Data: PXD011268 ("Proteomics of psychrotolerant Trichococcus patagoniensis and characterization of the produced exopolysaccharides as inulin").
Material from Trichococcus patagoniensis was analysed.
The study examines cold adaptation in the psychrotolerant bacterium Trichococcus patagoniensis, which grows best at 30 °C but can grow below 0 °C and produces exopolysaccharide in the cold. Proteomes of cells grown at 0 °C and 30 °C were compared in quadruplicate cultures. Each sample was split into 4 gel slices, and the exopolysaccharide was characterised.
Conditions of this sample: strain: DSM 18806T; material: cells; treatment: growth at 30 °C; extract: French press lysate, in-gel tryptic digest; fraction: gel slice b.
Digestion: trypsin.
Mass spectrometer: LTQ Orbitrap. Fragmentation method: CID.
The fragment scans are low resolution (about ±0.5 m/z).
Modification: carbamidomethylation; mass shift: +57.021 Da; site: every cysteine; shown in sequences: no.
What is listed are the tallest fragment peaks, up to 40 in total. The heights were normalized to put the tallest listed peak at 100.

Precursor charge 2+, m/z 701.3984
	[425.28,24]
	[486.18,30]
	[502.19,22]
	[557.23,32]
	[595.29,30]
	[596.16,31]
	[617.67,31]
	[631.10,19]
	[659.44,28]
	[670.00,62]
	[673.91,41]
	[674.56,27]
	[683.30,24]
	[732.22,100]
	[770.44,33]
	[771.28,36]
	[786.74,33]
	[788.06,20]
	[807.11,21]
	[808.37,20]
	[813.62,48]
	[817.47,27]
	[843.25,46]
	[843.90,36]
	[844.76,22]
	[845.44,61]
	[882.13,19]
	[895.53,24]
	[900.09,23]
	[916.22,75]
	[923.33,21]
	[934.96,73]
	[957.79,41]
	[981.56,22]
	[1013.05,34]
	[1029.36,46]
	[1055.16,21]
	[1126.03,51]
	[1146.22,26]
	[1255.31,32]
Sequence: ASDVLAITEILEK, 99%
Calculated monoisotopic mass: 1400.7763 Da; Precursor error: +4.3 ppm; Intensity explained: 39%; Residues whose order the peaks leave open: A1-V4, I10-E12
Labelled peaks: y4 (502.19) | y5 (631.10) | y6 (732.22) | y7 (845.44) | y8 (916.22) | y9 (1029.36) | b5 (486.18) | b6 (557.23) | b7 (670.00) | b8 (771.28) | b9 (900.09) | b12 (1255.31) | b9-H2O (882.13)